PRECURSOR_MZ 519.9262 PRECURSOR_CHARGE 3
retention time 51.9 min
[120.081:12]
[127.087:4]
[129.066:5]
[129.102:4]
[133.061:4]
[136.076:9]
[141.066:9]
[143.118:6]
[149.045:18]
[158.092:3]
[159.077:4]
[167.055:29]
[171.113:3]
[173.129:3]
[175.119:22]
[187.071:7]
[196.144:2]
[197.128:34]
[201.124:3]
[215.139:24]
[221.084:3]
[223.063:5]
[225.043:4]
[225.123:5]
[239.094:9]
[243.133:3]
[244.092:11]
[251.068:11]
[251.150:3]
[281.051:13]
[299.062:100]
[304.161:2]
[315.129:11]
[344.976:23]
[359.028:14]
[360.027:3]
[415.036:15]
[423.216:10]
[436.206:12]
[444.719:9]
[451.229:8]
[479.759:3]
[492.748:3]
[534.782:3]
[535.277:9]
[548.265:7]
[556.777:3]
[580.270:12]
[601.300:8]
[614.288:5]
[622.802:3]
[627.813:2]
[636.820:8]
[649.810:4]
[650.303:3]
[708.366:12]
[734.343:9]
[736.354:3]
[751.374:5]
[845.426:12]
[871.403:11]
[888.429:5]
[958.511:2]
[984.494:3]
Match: none found
Precursor neutral mass: 1556.757 Da

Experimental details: Cleaved with trypsin.